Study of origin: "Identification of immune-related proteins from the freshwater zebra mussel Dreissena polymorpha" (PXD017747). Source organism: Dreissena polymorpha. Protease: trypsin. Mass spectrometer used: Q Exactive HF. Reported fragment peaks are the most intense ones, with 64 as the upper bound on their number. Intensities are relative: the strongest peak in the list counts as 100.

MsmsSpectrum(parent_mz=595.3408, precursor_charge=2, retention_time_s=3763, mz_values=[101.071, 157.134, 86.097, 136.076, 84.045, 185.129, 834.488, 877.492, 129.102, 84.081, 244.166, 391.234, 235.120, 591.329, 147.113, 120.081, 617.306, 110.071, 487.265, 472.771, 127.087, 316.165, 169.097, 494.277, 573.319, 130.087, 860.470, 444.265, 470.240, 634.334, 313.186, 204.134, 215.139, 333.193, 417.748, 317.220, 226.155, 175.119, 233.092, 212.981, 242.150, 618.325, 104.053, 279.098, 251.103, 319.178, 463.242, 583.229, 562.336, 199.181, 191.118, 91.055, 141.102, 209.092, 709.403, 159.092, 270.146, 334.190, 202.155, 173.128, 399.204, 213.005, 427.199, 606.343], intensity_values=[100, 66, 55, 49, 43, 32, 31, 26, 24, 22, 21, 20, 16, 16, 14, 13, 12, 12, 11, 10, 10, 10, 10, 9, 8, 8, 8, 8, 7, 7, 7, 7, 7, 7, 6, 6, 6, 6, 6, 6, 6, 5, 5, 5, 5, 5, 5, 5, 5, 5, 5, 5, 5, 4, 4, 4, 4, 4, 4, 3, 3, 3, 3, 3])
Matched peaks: 147.113 -> y1 +K | 244.166 -> y2 +P | 391.234 -> y3 +F | 562.336 -> y4 +K(+43.01) | 709.403 -> y5 +F | 877.492 -> y7 +PA | 185.129 -> b2 +AL | 313.186 -> b3 +Q | 129.102 -> y1-H2O | 130.087 -> y1-NH3 | 226.155 -> y2-H2O | 860.470 -> y7-NH3 | 157.134 -> a2 | 316.165 -> internal-PAF | 487.265 -> internal-PAFK(+43.01) | 634.334 -> internal-PAFK(+43.01)F | 84.045 -> Q-NH3 immonium | 84.081 -> K-NH3 immonium | 86.097 -> L/I immonium | 101.071 -> Q immonium | 120.081 -> F immonium
Match: ALQPAFK(+43.01)FPK
Estimated confidence: highly likely, 90%
Mods: carbamylation on K7
Theoretical neutral mass: 1188.6655 Da
Precursor error: +1.3 ppm
Organism: Dreissena polymorpha
Precursor neutral mass: 1188.667 Da